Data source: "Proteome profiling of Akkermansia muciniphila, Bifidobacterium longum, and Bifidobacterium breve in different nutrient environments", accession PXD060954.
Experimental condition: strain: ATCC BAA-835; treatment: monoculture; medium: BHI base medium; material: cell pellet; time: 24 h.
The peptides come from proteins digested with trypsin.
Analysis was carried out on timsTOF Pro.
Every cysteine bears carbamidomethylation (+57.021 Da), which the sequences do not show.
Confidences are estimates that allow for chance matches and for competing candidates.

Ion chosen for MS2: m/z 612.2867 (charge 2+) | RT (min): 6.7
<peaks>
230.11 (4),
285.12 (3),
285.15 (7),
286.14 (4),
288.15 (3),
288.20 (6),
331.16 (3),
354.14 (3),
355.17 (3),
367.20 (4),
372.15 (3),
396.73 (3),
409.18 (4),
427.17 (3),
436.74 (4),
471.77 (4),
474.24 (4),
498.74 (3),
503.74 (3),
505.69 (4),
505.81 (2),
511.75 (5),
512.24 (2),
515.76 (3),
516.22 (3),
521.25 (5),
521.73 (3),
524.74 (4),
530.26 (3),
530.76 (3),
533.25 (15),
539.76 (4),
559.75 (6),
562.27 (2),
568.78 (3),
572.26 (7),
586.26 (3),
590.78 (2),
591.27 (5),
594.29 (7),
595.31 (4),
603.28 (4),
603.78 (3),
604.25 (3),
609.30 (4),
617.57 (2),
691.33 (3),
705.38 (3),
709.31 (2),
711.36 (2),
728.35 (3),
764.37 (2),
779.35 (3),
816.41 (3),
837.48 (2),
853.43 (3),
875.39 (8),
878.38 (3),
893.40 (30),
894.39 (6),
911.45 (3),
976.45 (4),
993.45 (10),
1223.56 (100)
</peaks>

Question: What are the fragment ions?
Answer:
m/z 1223.56: precursor
m/z 893.40: y(8)
m/z 533.25: y(10)^2
m/z 875.39: y(8)-H2O
m/z 572.26: y(5)
m/z 609.30: internal PSHSIS
m/z 409.18: internal PSHS
m/z 976.45: y(9)-H2O
m/z 286.14: internal TPS
m/z 603.28: precursor-H2O^2
m/z 230.11: b(3)
m/z 355.17: y(6)^2
m/z 603.78: precursor-NH3^2
m/z 568.78: y(11)^2
m/z 354.14: y(3)-H2O
m/z 331.16: b(4)
m/z 285.12: y(2)
m/z 372.15: y(3)
m/z 709.31: y(6)

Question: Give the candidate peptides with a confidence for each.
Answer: SAATPSHSISHE [99%]

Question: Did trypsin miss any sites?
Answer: Zero missed sites.